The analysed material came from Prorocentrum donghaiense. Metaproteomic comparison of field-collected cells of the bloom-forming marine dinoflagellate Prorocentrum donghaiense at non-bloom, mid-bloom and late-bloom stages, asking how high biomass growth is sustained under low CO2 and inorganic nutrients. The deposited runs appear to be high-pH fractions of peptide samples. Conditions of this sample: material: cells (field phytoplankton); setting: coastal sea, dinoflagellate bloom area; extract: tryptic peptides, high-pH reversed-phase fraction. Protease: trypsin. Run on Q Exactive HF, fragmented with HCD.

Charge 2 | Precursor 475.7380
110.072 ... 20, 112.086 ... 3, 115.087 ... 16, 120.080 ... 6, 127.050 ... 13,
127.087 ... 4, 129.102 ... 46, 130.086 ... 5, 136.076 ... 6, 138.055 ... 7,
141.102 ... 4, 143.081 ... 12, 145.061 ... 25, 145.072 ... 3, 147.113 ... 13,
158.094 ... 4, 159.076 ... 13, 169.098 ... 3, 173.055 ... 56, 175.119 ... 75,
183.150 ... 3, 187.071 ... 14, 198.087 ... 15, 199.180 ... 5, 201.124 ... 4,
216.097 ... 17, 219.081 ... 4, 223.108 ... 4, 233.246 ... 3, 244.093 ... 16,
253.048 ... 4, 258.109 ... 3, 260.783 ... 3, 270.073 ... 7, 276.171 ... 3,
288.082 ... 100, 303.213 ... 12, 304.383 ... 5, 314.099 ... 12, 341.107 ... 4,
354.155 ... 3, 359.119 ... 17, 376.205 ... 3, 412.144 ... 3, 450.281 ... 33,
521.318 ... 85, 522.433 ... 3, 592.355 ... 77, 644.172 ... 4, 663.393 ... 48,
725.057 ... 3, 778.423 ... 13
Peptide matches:
  DGDAAAFKR - high
Mods: none
Share of listed intensity explained: 75%
Order not fixed by the main ion series: D1-G2
Ions assigned:
Imm-R-17 112.086
internal-AA-28 115.087
Imm-F 120.080
internal-AA 143.081
a2 145.061
y1-17 158.094
internal-DA-28 159.076
b2 173.055
y1 175.119
internal-DA 187.071
internal-GDA 244.093
internal-DAA 258.109
b3-18 270.073
internal-FK 276.171
b3 288.082
y2 303.213
b4-18 341.107
b4 359.119
b5-18 412.144
y3 450.281
y4 521.318
y5 592.355
y6 663.393
y7 778.423